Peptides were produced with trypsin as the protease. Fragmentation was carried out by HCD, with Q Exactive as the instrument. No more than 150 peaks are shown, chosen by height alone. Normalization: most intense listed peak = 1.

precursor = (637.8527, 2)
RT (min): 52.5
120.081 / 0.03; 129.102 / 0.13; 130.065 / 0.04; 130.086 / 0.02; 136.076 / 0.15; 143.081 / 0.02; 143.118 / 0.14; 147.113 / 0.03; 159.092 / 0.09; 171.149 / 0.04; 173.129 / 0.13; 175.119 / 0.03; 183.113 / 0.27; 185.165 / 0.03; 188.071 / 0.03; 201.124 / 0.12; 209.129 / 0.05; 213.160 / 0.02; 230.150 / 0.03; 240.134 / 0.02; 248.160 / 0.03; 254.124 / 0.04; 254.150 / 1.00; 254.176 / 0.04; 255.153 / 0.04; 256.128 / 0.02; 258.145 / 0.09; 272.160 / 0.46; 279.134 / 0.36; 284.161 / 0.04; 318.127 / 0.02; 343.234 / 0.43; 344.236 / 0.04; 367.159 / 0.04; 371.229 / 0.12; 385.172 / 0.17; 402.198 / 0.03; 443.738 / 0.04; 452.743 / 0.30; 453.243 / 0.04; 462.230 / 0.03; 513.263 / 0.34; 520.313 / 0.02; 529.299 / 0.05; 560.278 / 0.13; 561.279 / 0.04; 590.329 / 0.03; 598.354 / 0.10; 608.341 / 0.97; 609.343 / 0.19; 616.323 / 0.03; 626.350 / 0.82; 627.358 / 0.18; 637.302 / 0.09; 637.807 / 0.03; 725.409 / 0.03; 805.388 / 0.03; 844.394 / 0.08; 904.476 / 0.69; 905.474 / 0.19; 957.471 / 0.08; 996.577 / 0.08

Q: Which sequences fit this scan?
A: LSAVPGTEKLPY
Probability: 99%

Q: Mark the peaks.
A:
Y immonium	136.076
a2	173.129
b2-H2O	183.113
b2	201.124
int. EK-CO	230.150
int. EK-H2O	240.134
b3-H2O	254.150
b3-H2O iso1	255.153
int. PGT	256.128
int. EK	258.145
b3	272.160
y2	279.134
a4	343.234
a4 iso1	344.236
b4	371.229
int. PGTE	385.172
y8-H2O(2+)	443.738
y8(2+)	452.743
y8(2+) iso1	453.243
int. PGTEK	513.263
y4	520.313
a7	598.354
b7-H2O	608.341
b7-H2O iso1	609.343
b7	626.350
b7 iso1	627.358
y8	904.476
y8 iso1	905.474
b10	996.577